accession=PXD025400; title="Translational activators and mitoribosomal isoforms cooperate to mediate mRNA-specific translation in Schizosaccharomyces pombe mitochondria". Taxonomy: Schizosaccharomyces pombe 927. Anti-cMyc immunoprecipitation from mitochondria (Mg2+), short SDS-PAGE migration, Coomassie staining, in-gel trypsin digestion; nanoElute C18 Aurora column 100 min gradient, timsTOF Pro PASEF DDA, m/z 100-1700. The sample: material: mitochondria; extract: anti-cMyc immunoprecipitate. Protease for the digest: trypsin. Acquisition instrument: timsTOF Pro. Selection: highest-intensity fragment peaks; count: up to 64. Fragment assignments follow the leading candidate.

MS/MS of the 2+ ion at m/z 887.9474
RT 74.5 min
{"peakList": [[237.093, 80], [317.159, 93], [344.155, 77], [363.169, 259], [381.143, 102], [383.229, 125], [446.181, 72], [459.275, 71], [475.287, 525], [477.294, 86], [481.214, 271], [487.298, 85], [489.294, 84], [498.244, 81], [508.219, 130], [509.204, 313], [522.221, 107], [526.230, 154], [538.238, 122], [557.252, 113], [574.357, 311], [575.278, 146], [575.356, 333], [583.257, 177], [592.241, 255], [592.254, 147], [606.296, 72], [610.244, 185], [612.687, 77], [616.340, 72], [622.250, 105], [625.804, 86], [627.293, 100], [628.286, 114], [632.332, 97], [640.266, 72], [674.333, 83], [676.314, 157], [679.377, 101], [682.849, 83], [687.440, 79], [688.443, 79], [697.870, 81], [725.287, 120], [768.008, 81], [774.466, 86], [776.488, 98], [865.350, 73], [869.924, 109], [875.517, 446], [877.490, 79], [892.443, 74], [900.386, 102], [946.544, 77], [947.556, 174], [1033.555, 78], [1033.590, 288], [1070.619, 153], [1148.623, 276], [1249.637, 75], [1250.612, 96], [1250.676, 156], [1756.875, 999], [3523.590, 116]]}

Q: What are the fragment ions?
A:
475.287  y(4)
574.357  y(5) +V
687.440  y(6) +I
774.466  y(7) +S
875.517  y(8) +T
946.544  y(9) +A
1033.590  y(10) +S
1148.623  y(11) +D
363.169  b(3) +QSF
526.230  b(4) +Y
900.386  b(8)
616.340  y(12)-H2O^2+
697.870  y(13)-H2O^2+
508.219  b(4)-H2O
509.204  b(4)-NH3
610.244  b(5)-NH3
725.287  b(6)-NH3

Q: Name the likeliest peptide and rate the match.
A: QSFYTDSATSIVQLSK (prob. 99%)

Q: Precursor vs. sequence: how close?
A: Against the calculated m/z of 887.9465, the error is +1.0 ppm.